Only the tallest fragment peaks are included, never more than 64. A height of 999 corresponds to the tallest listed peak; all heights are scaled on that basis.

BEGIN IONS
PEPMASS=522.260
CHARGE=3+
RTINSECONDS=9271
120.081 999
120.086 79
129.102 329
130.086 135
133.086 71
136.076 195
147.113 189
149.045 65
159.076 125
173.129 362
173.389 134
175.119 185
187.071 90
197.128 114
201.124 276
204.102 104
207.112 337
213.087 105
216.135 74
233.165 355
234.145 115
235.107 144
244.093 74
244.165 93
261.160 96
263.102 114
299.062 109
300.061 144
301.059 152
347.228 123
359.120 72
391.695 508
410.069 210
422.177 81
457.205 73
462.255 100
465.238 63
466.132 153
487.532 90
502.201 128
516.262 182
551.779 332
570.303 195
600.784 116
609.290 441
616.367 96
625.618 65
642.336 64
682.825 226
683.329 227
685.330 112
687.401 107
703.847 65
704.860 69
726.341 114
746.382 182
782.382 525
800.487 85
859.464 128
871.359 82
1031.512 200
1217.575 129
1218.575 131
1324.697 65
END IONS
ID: LSFDAGDLHFDLSK - confident
Theoretical neutral mass: 1563.7569 Da
Intensity explained: 56%
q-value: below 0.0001
Precursor neutral mass: 1563.758 Da
Fragment assignments:
ion	m/z
y1	147.113
y2	234.145
y3	347.228
y4	462.255
y6	746.382
y7	859.464
y9	1031.512
y9++	516.262
y10++	551.779
y11	1217.575
y11++	609.290
y12++	682.825
y13++	726.341
b2	201.124
y1-H2O	129.102
y1-NH3	130.086
y2-H2O	216.135
y11-NH3++	600.784
a2	173.129
internal DA-CO	159.076
internal DA	187.071
internal SF-CO	207.112
internal SF	235.107
internal DAG	244.093
internal FD	263.102
internal DAGD	359.120
immonium F	120.081
y12++ isotope	683.329
y11 isotope	1218.575

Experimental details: Label-free metaproteomics of stool microbes from healthy volunteers and ulcerative colitis patients, run in parallel with 16S rRNA sequencing, to find proteins differing between the groups. A subset of samples was also enriched with a biotinylated fluorophosphonate probe to profile active serine hydrolases. Sample conditions: organism: human gut microbiota; material: fecal microbes (stool). The protease used was trypsin. Fragmentation: HCD; instrument: Orbitrap Fusion.